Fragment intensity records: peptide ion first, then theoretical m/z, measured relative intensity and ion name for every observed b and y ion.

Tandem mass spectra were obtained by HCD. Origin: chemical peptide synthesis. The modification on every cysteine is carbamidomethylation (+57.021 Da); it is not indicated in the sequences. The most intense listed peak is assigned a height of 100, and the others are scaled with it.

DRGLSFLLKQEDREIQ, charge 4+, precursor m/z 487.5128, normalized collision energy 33
m/z=147.076 int=100 assignment=y1
m/z=260.160 int=11 assignment=y2
m/z=265.140 int=8 assignment=b5²⁺
m/z=272.135 int=7 assignment=b2
m/z=329.157 int=13 assignment=b3
m/z=338.674 int=3 assignment=b6²⁺
m/z=395.216 int=4 assignment=b7²⁺
m/z=429.907 int=3 assignment=b11³⁺
m/z=442.241 int=34 assignment=b4
m/z=451.758 int=3 assignment=b8²⁺
m/z=520.283 int=15 assignment=b13³⁺
m/z=523.267 int=31 assignment=y8²⁺
m/z=529.273 int=69 assignment=b5
m/z=540.298 int=3 assignment=y13³⁺
m/z=545.304 int=7 assignment=y4
m/z=559.305 int=5 assignment=y14³⁺
m/z=563.297 int=75 assignment=b14³⁺
m/z=579.809 int=43 assignment=y9²⁺
m/z=600.992 int=17 assignment=b15³⁺
m/z=636.351 int=28 assignment=y10²⁺
m/z=660.331 int=10 assignment=y5
m/z=676.341 int=71 assignment=b6
m/z=701.870 int=6 assignment=b12²⁺
m/z=709.886 int=10 assignment=y11²⁺
m/z=789.425 int=32 assignment=b7
m/z=844.442 int=20 assignment=b14²⁺
m/z=902.509 int=17 assignment=b8
m/z=917.432 int=21 assignment=y7
m/z=1045.527 int=6 assignment=y8

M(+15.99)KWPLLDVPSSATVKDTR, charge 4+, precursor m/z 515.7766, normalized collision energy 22
m/z=175.119 int=1 assignment=y1
m/z=276.138 int=1 assignment=b2
m/z=276.167 int=9 assignment=y2
m/z=280.138 int=4 assignment=b4²⁺
m/z=336.681 int=5 assignment=b5²⁺
m/z=354.524 int=19 assignment=y10³⁺
m/z=387.547 int=2 assignment=y11³⁺
m/z=393.223 int=7 assignment=b6²⁺
m/z=450.736 int=18 assignment=b7²⁺
m/z=462.217 int=2 assignment=b3
m/z=463.584 int=3 assignment=y13³⁺
m/z=482.757 int=2 assignment=y9²⁺
m/z=500.270 int=13 assignment=b8²⁺
m/z=501.279 int=2 assignment=y14³⁺
m/z=519.289 int=1 assignment=y4
m/z=531.283 int=100 assignment=y10²⁺
m/z=533.630 int=1 assignment=y15³⁺
m/z=548.797 int=1 assignment=b9²⁺
m/z=559.270 int=2 assignment=b4
m/z=580.817 int=8 assignment=y11²⁺
m/z=595.647 int=1 assignment=b16³⁺
m/z=595.656 int=1 assignment=y16³⁺
m/z=629.329 int=1 assignment=b17³⁺
m/z=638.331 int=35 assignment=y12²⁺
m/z=672.354 int=12 assignment=b5
m/z=694.873 int=16 assignment=y13²⁺
m/z=719.405 int=1 assignment=y6
m/z=751.415 int=1 assignment=y14²⁺
m/z=785.438 int=2 assignment=b6
m/z=900.465 int=12 assignment=b7
m/z=964.506 int=1 assignment=y9
m/z=999.533 int=3 assignment=b8
m/z=1061.559 int=1 assignment=y10

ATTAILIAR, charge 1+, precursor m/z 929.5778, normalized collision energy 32
m/z=175.119 int=100 assignment=y1
m/z=345.177 int=63 assignment=b4
m/z=458.261 int=95 assignment=b5
m/z=472.324 int=15 assignment=y4
m/z=571.345 int=76 assignment=b6
m/z=656.445 int=19 assignment=y6
m/z=684.429 int=19 assignment=b7

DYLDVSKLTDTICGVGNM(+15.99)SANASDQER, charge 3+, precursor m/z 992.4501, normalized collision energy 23
m/z=175.119 int=26 assignment=y1
m/z=279.098 int=38 assignment=b2
m/z=507.209 int=33 assignment=b4
m/z=547.247 int=30 assignment=y4
m/z=626.309 int=29 assignment=b11²⁺
m/z=634.279 int=32 assignment=y5
m/z=648.268 int=45 assignment=y12²⁺
m/z=705.316 int=46 assignment=y6
m/z=726.313 int=63 assignment=y14²⁺
m/z=791.377 int=33 assignment=b14²⁺
m/z=806.328 int=63 assignment=y15²⁺
m/z=819.359 int=77 assignment=y7
m/z=890.396 int=53 assignment=y8
m/z=926.443 int=56 assignment=b17²⁺
m/z=977.428 int=100 assignment=y9
m/z=999.961 int=41 assignment=b18²⁺
m/z=1124.464 int=33 assignment=y10
m/z=1171.536 int=45 assignment=b22²⁺
m/z=1251.610 int=35 assignment=b11
m/z=1295.528 int=99 assignment=y12
m/z=1364.694 int=38 assignment=b12

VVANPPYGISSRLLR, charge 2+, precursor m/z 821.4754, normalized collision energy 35
m/z=175.119 int=28 assignment=y1
m/z=199.144 int=39 assignment=b2
m/z=270.181 int=20 assignment=b3
m/z=288.203 int=2 assignment=y2
m/z=384.224 int=10 assignment=b4
m/z=401.287 int=4 assignment=y3
m/z=451.283 int=1 assignment=y8²⁺
m/z=481.277 int=2 assignment=b5
m/z=532.814 int=1 assignment=y9²⁺
m/z=557.388 int=1 assignment=y4
m/z=581.341 int=14 assignment=y10²⁺
m/z=629.867 int=100 assignment=y11²⁺
m/z=644.420 int=1 assignment=y5
m/z=677.878 int=1 assignment=b13²⁺
m/z=686.888 int=18 assignment=y12²⁺
m/z=722.407 int=20 assignment=y13²⁺
m/z=731.452 int=2 assignment=y6
m/z=771.941 int=8 assignment=y14²⁺
m/z=798.414 int=1 assignment=b8
m/z=844.536 int=1 assignment=y7
m/z=901.558 int=3 assignment=y8
m/z=1064.621 int=3 assignment=y9
m/z=1161.674 int=12 assignment=y10
m/z=1258.727 int=15 assignment=y11
m/z=1354.748 int=1 assignment=b13
m/z=1372.770 int=2 assignment=y12
m/z=1443.807 int=2 assignment=y13
m/z=1467.832 int=3 assignment=b14

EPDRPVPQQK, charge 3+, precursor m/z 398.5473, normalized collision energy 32
m/z=147.113 int=5 assignment=y1
m/z=250.645 int=16 assignment=y4²⁺
m/z=275.171 int=23 assignment=y2
m/z=403.230 int=6 assignment=y3
m/z=426.756 int=2 assignment=y7²⁺
m/z=484.270 int=4 assignment=y8²⁺
m/z=498.231 int=4 assignment=b4
m/z=500.283 int=100 assignment=y4
m/z=532.796 int=2 assignment=y9²⁺
m/z=599.351 int=2 assignment=y5
m/z=696.404 int=1 assignment=y6

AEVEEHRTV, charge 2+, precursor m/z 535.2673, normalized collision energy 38
m/z=110.071 int=8 assignment=immonium H
m/z=201.087 int=93 assignment=b2
m/z=219.134 int=4 assignment=y2
m/z=256.651 int=6 assignment=y4²⁺
m/z=300.155 int=8 assignment=b3
m/z=375.235 int=20 assignment=y3
m/z=385.693 int=14 assignment=y6²⁺
m/z=429.198 int=4 assignment=b4
m/z=435.227 int=11 assignment=y7²⁺
m/z=499.749 int=4 assignment=y8²⁺
m/z=512.294 int=69 assignment=y4
m/z=641.337 int=52 assignment=y5
m/z=770.379 int=100 assignment=y6
m/z=869.448 int=70 assignment=y7
m/z=998.490 int=5 assignment=y8

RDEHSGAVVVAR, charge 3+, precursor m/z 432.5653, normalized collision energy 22
m/z=175.119 int=6 assignment=y1
m/z=222.650 int=2 assignment=y4²⁺
m/z=246.156 int=8 assignment=y2
m/z=269.622 int=46 assignment=b4²⁺
m/z=272.135 int=14 assignment=b2
m/z=272.184 int=5 assignment=y5²⁺
m/z=307.703 int=1 assignment=y6²⁺
m/z=313.138 int=45 assignment=b5²⁺
m/z=341.649 int=40 assignment=b6²⁺
m/z=345.224 int=40 assignment=y3
m/z=377.167 int=100 assignment=b7²⁺
m/z=379.730 int=5 assignment=y8²⁺
m/z=401.178 int=10 assignment=b3
m/z=426.702 int=74 assignment=b8²⁺
m/z=444.293 int=92 assignment=y4
m/z=448.259 int=3 assignment=y9²⁺
m/z=476.236 int=20 assignment=b9²⁺
m/z=512.780 int=11 assignment=y10²⁺
m/z=525.770 int=6 assignment=b10²⁺
m/z=538.237 int=34 assignment=b4
m/z=543.361 int=46 assignment=y5
m/z=561.289 int=2 assignment=b11²⁺
m/z=570.294 int=1 assignment=y11²⁺
m/z=614.398 int=19 assignment=y6
m/z=625.269 int=1 assignment=b5
m/z=671.420 int=41 assignment=y7
m/z=682.290 int=2 assignment=b6
m/z=753.327 int=12 assignment=b7
m/z=758.452 int=25 assignment=y8
m/z=852.396 int=5 assignment=b8
m/z=951.464 int=1 assignment=b9

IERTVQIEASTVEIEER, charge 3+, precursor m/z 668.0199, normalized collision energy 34
m/z=175.119 int=29 assignment=y1
m/z=243.134 int=21 assignment=b2
m/z=300.179 int=3 assignment=b5²⁺
m/z=304.162 int=34 assignment=y2
m/z=364.208 int=32 assignment=b6²⁺
m/z=399.235 int=5 assignment=b3
m/z=420.751 int=13 assignment=b7²⁺
m/z=433.204 int=19 assignment=y3
m/z=485.272 int=20 assignment=b8²⁺
m/z=500.283 int=3 assignment=b4
m/z=520.790 int=5 assignment=b9²⁺
m/z=546.288 int=46 assignment=y4
m/z=599.351 int=27 assignment=b5
m/z=675.331 int=93 assignment=y5
m/z=727.410 int=100 assignment=b6
m/z=774.399 int=59 assignment=y6
m/z=840.494 int=37 assignment=b7
m/z=875.447 int=37 assignment=y7
m/z=944.984 int=1 assignment=y16²⁺
m/z=962.479 int=46 assignment=y8
m/z=969.536 int=35 assignment=b8
m/z=1033.516 int=44 assignment=y9
m/z=1040.573 int=13 assignment=b9
m/z=1162.559 int=16 assignment=y10
m/z=1228.653 int=4 assignment=b11
m/z=1275.643 int=3 assignment=y11

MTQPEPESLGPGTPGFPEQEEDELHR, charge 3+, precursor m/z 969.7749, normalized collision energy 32
m/z=175.119 int=32 assignment=y1
m/z=233.095 int=11 assignment=b2
m/z=312.178 int=14 assignment=y2
m/z=361.154 int=11 assignment=b3
m/z=425.262 int=13 assignment=y3
m/z=554.305 int=25 assignment=y4
m/z=641.289 int=49 assignment=y10²⁺
m/z=669.331 int=10 assignment=y5
m/z=714.823 int=15 assignment=y11²⁺
m/z=791.860 int=45 assignment=y13²⁺
m/z=798.374 int=21 assignment=y6
m/z=927.417 int=19 assignment=y7
m/z=947.932 int=10 assignment=y17²⁺
m/z=1013.461 int=7 assignment=b9
m/z=1055.475 int=17 assignment=y8
m/z=1161.038 int=10 assignment=y21²⁺
m/z=1184.518 int=13 assignment=y9
m/z=1281.571 int=100 assignment=y10
m/z=1428.639 int=8 assignment=y11
m/z=1485.661 int=12 assignment=y12
m/z=1582.713 int=44 assignment=y13
m/z=1837.835 int=9 assignment=y16
m/z=1894.857 int=9 assignment=y17

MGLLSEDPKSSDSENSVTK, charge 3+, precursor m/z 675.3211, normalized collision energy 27
m/z=147.113 int=12 assignment=y1
m/z=189.069 int=25 assignment=b2
m/z=248.160 int=8 assignment=y2
m/z=302.153 int=48 assignment=b3
m/z=415.237 int=8 assignment=b4
m/z=502.269 int=6 assignment=b5
m/z=631.312 int=7 assignment=b6
m/z=639.812 int=84 assignment=y12²⁺
m/z=697.326 int=10 assignment=y13²⁺
m/z=746.339 int=6 assignment=b7
m/z=761.847 int=15 assignment=y14²⁺
m/z=764.378 int=6 assignment=y7
m/z=805.363 int=100 assignment=y15²⁺
m/z=861.905 int=73 assignment=y16²⁺
m/z=918.447 int=16 assignment=y17²⁺
m/z=946.958 int=67 assignment=y18²⁺
m/z=1053.469 int=10 assignment=y10
m/z=1278.617 int=7 assignment=y12

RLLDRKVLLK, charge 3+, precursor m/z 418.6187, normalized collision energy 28
m/z=147.113 int=31 assignment=y1
m/z=260.197 int=8 assignment=y2
m/z=270.192 int=1 assignment=b2
m/z=327.706 int=5 assignment=b5²⁺
m/z=373.281 int=1 assignment=y3
m/z=378.776 int=7 assignment=y6²⁺
m/z=391.753 int=4 assignment=b6²⁺
m/z=441.288 int=9 assignment=b7²⁺
m/z=497.830 int=46 assignment=b8²⁺
m/z=549.374 int=1 assignment=y9²⁺
m/z=554.372 int=100 assignment=b9²⁺
m/z=600.444 int=2 assignment=y5